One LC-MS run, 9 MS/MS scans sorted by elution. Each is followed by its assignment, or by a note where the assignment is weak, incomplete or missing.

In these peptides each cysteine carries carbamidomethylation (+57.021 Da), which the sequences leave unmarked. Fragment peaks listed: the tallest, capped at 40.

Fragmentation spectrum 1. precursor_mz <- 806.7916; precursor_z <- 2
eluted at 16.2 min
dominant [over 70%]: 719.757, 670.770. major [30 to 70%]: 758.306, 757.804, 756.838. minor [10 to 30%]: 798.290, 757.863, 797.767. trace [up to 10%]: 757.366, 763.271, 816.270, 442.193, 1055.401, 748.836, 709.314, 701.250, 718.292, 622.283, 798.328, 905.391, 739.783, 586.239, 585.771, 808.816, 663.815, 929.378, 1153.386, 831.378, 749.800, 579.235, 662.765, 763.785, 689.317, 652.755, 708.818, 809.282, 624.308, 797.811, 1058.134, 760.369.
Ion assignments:
701.250 y6
816.270 y7 +D
929.378 y8 +L
1153.386 y10 +GS[Phospho]
719.757 y13^2+ +PST
763.271 y14^2+ +S
718.292 y7-98
831.378 y8-98
1055.401 y10-98
670.770 y13-98^2+
442.193 b5-18
586.239 b7-98
757.804 precursor-98^2+
798.290 precursor-17^2+
758.306 precursor-98^2+ isotope
Peptide call: SSPSTGS[Phospho]LDSGNES[Phospho]K
Confidence: 0.50
Other contenders: SSPSTGS[Phospho]LDS[Phospho]GNESK (prob. 0.35)

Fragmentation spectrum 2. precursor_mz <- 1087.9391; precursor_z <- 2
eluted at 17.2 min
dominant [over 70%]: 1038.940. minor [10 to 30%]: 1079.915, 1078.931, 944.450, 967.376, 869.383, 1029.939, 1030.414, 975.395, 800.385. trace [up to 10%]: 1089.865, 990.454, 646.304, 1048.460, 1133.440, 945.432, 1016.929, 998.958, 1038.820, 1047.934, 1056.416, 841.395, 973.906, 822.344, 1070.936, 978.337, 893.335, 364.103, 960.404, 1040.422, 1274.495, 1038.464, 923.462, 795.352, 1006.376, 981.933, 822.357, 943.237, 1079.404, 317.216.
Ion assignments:
646.304 y5
944.450 y8 +PNS
967.376 b8
1133.440 b10-98
1006.376 b17-17^2+
1038.940 precursor-98^2+
1078.931 precursor-18^2+
1079.404 precursor-17^2+
Peptide call: WGS[Phospho]QGNRTPS[Phospho]PNSNEQQK
Confidence: 0.40
Other contenders: WGSQGNRT[Phospho]PS[Phospho]PNSNEQQK (prob. 0.20)

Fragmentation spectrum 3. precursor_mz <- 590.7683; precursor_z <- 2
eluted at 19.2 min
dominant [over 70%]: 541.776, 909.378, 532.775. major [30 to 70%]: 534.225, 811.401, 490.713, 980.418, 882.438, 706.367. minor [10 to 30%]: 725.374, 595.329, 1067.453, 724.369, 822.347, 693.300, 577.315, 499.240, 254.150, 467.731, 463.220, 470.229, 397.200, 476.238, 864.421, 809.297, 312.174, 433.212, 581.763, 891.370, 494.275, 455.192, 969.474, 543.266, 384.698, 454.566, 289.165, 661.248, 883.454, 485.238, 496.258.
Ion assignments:
312.174 y2 +HR
693.300 y5 +TS[Phospho]L
822.347 y6 +E
909.378 y7 +S
455.192 y7^2+
980.418 y8 +A
490.713 y8^2+
1067.453 y9 +S
534.225 y9^2+
494.275 y4-98
595.329 y5-98
724.369 y6-98
811.401 y7-98
891.370 y7-18
882.438 y8-98
969.474 y9-98
485.238 y9-98^2+
254.150 b3-18
470.229 b5-18
541.776 precursor-98^2+
581.763 precursor-18^2+
Peptide call: LSASETS[Phospho]LHR
Confidence: 0.95
Other contenders: n/a
PTMs: phosphorylation on S7

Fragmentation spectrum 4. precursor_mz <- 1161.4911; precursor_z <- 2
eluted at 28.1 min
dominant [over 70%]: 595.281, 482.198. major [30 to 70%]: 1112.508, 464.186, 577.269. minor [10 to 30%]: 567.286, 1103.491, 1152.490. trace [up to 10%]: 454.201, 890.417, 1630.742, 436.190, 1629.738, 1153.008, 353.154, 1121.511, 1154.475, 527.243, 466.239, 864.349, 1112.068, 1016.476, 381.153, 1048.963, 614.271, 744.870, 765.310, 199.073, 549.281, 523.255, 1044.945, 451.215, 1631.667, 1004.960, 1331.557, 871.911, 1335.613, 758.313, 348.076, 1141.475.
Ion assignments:
890.417 y7
765.310 y14^2+
864.349 y16^2+ +PT
482.198 b4
595.281 b5 +I
1121.511 b11
1016.476 y9-98
1629.738 y16-98
871.911 y17-98^2+
1044.945 y19-17^2+
199.073 b2-18
464.186 b4-18
577.269 b5-18
1103.491 b11-18
454.201 a4
567.286 a5
1112.508 precursor-98^2+
1152.490 precursor-18^2+
353.154 SQH internal
466.239 SQHI internal
527.243 PTAEGA internal
1630.742 y16-98 isotope
Peptide call: ESQHIPTAEGASGS[Phospho]NTEEEIR
Confidence: 0.75
Other contenders: ESQHIPTAEGAS[Phospho]GSNTEEEIR (prob. 0.15)

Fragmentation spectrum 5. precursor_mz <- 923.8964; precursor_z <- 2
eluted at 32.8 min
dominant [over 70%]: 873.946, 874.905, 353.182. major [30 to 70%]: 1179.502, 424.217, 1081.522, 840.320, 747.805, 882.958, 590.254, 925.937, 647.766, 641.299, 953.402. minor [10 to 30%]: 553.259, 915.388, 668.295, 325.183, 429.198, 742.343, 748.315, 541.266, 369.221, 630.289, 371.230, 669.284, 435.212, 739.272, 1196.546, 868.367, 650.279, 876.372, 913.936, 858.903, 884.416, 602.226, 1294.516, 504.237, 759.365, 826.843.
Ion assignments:
435.212 y4
739.272 y6 +HS[Phospho]
840.320 y7 +T
953.402 y8 +L
1179.502 y10 +PE
590.254 y10^2+
1294.516 y11 +D
647.766 y11^2+
747.805 y13^2+ +AE
868.367 y15^2+ +QI
353.182 b3 +[Gln->pyro-Glu]-QQI
424.217 b4 +A
553.259 b5 +E
668.295 b6 +D
504.237 y5-98
641.299 y6-98
742.343 y7-98
1081.522 y10-98
541.266 y10-98^2+
1196.546 y11-98
650.279 b6-18
748.315 b7-17
876.372 b8-18
325.183 a3
874.905 precursor-98^2+
915.388 precursor-17^2+
429.198 IAED internal
Peptide call: [Gln->pyro-Glu]-QQIAEDPELTHS[Phospho]SSNK
Confidence: 0.50
Other contenders: [Gln->pyro-Glu]-QQIAEDPELTHSS[Phospho]SNK (prob. 0.25); [Gln->pyro-Glu]-QQIAEDPELTHSSS[Phospho]NK (prob. 0.25)

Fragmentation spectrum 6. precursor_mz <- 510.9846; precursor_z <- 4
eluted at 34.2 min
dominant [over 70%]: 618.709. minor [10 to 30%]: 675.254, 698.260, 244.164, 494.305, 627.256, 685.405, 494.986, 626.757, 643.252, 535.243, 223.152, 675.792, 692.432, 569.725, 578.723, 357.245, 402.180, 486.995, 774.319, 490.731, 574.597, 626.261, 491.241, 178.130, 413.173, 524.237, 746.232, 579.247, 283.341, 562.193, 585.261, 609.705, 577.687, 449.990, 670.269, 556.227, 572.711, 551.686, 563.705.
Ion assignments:
244.164 y2 +PK
357.245 y3 +I
494.305 y4 +H
692.432 y6 +VV
698.260 b5
618.709 b9^2+
675.254 b10^2+ +L
774.319 b12^2+ +VV
569.725 b9-98^2+
609.705 b9-18^2+
626.261 b10-98^2+
675.792 b11-98^2+
670.269 a5
494.986 precursor-64^4+
626.757 b10-98^2+ isotope
627.256 b10-98^2+ 2nd isotope
Peptide call: M[Oxidation]HEFHS[Phospho]QENLVVHIPK
Confidence: 0.90
Other contenders: n/a
PTMs: oxidation on M1 and phosphorylation on S6

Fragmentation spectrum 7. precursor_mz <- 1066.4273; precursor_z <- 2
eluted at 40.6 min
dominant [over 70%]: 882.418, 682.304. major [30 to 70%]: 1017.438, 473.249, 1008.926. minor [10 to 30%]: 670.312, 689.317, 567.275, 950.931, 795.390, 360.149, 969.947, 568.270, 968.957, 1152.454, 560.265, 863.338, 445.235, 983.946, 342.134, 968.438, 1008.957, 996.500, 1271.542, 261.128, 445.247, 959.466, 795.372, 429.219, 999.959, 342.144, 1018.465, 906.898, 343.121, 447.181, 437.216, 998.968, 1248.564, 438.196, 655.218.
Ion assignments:
567.275 y4
682.304 y5 +D
795.390 y6 +L
882.418 y7 +S
360.149 b4
560.265 b6 +IS
342.144 b4-18
343.121 b4-17
670.312 b8-18
1152.454 b12-98
1017.438 precursor-98^2+
Peptide call: TGSNISGAS[Phospho]S[Phospho]DISLDEQYK
Confidence: 0.50
Other contenders: TGSNIS[Phospho]GASS[Phospho]DISLDEQYK (prob. 0.20); TGSNIS[Phospho]GAS[Phospho]SDISLDEQYK (prob. 0.15)

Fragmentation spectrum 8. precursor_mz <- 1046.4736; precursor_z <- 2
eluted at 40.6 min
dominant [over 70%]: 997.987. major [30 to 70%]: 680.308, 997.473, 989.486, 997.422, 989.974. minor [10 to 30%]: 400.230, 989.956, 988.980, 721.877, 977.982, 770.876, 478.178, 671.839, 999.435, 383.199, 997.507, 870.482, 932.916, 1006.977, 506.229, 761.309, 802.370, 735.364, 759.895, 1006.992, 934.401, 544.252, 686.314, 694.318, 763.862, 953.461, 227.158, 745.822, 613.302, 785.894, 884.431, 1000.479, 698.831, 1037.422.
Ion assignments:
400.230 y3 +PQR
680.308 y12^2+
932.916 y16^2+
999.435 b9
383.199 y3-17
989.486 y9-17
997.473 precursor-98^2+
Peptide call: GGLNT[Phospho]PLHESDFSGVTPQR
Confidence: 0.30
Other contenders: GGLNTPLHES[Phospho]DFSGVTPQR (prob. 0.25)

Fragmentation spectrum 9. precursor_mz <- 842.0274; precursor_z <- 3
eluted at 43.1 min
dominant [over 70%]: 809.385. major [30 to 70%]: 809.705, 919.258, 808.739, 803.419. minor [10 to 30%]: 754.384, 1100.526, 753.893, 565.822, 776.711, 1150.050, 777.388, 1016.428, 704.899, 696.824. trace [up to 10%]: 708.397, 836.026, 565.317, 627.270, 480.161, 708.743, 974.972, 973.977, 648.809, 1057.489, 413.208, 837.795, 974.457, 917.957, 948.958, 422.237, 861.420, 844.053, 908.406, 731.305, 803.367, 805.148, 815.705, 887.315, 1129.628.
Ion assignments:
803.419 y13^2+
973.977 y16^2+ +PED
1057.489 y17^2+ +S[Phospho]
919.258 b7
708.743 b11^2+
837.795 b13^2+ +EE
887.315 b14^2+ +V
480.161 b4-98
809.385 precursor-98^3+
836.026 precursor-18^3+
627.270 PERDE internal
Peptide call: RS[Phospho]SS[Phospho]PEDPERDEEVLNHVLR
Confidence: 0.45
Other contenders: RSS[Phospho]S[Phospho]PEDPERDEEVLNHVLR (prob. 0.40); RS[Phospho]S[Phospho]SPEDPERDEEVLNHVLR (prob. 0.05)

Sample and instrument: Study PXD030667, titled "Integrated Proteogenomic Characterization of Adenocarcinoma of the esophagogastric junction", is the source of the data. The material is from Homo sapiens. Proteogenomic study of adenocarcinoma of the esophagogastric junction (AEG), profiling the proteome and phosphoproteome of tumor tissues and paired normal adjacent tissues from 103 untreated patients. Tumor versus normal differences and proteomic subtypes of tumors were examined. Peptides were generated by digestion with trypsin. Acquisition was done on autoflex.